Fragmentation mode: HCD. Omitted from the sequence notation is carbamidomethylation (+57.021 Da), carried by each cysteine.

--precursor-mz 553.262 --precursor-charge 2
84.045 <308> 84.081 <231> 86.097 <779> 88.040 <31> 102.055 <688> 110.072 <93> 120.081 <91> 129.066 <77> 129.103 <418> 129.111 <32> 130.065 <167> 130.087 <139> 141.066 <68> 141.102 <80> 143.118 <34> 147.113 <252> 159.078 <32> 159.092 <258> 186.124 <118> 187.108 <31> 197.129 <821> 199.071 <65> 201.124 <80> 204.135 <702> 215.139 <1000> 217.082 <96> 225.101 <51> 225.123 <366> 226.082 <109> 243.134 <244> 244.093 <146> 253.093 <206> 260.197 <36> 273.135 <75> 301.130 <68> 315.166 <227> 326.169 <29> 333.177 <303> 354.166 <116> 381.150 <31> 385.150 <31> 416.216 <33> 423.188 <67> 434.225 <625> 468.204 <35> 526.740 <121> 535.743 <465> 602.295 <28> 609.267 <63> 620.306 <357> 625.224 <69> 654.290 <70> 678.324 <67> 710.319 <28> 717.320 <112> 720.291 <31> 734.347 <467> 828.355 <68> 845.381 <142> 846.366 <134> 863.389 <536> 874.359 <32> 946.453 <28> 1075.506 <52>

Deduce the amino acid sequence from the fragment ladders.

From precursor m/z 553.262 and charge 2+, the neutral mass comes to 1104.509 Da.

y ladder as read from the C-terminus, with water plus a proton (19.018) as the base:
y1 147.113: +128.095 = K
y2 204.135: +57.022 = G
y3 333.177: +129.042 = E
y4 434.225: +101.048 = T
y5 620.306: +186.081 = W
y6 734.347: +114.041 = N
y7 863.389: +129.042 = E
How far from the last y ion to MH+? 242.13 = perhaps E + L/I, or K + N (order unknown)

The steps fix <242.13>ENWTEGK, where a mass stands for residues that they leave open.

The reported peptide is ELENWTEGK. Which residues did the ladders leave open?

242.13 Da is EL, whose residues add up to 242.127.
Peptide mass: 1104.509 Da (calculated).

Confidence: 0.99
Labelled peaks: 84.045 Imm-E-H2O, 84.081 Imm-K-NH3, 86.097 Imm-L/I, 102.055 a1, 129.103 y1-H2O, 130.087 y1-NH3, 147.113 y1, 159.092 Imm-W, 186.124 y2-H2O, 187.108 y2-NH3, 204.135 y2, 215.139 a2, 225.123 b2-H2O, 226.082 EN-H2O internal, 243.134 b2, 244.093 EN internal, 273.135 NW-CO internal, 301.130 NW internal, 315.166 y3-H2O, 333.177 y3, 354.166 b3-H2O, 416.216 y4-H2O, 434.225 y4, 468.204 b4-H2O, 602.295 y5-H2O, 620.306 y5, 654.290 b5-H2O, 717.320 y6-NH3, 734.347 y6, 845.381 y7-H2O, 846.366 y7-NH3, 863.389 y7